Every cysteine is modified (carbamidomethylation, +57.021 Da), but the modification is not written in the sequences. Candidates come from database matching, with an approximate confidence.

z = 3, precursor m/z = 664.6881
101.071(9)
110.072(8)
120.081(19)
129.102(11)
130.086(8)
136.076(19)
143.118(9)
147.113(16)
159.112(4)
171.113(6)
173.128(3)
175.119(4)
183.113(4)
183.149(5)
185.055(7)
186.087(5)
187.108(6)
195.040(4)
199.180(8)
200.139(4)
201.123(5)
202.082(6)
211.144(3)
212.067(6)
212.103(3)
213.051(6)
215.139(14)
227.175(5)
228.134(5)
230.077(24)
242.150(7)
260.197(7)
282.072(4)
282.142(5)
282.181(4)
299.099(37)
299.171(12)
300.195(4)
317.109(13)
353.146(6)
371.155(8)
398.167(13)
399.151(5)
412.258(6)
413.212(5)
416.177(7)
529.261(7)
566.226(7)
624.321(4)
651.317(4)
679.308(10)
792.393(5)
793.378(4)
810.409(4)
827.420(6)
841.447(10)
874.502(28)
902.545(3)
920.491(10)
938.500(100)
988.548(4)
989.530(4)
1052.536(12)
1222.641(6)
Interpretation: DNSVLLQGLNPGTM(ox)YIIK
How sure: near certain
Modifications: oxidation on M14 | Intensity explained: 77% | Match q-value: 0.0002 | Taxon: Danio rerio
Ions assigned: {"101.071": "imm. Q", "129.102": "y1-H2O", "130.086": "y1-NH3", "136.076": "imm. Y", "143.118": "internal GL-CO", "147.113": "y1", "159.112": "internal SV-CO", "171.113": "internal GL", "186.087": "internal QG", "187.108": "internal SV", "199.180": "internal LL-CO", "200.139": "internal LN-CO", "202.082": "a2", "212.067": "b2-H2O", "212.103": "internal NP", "213.051": "b2-NH3", "227.175": "internal LL", "228.134": "internal LN", "230.077": "b2", "242.150": "internal LQ", "260.197": "y2", "299.099": "b3-H2O", "299.171": "internal LQG", "317.109": "b3", "398.167": "b4-H2O", "399.151": "b4-NH3", "412.258": "internal LLQG", "413.212": "internal QGLN", "416.177": "b4", "529.261": "b5", "566.226": "internal PGTM(ox)Y", "679.308": "internal PGTM(ox)YI", "827.420": "b8", "841.447": "y7", "874.502": "y8-CH4SO", "920.491": "y8-H2O", "938.500": "y8", "988.548": "y9-CH4SO", "1052.536": "y9", "1222.641": "y11"}

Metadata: Material from Danio rerio was analysed. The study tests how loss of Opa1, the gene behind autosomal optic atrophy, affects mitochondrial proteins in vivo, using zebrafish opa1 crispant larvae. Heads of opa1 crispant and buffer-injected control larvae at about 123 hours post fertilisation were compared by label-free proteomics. Digestion was done with trypsin. The instrument was Q Exactive. Fragment m/z values are singly charged equivalents where a charge could be assigned, and as recorded otherwise.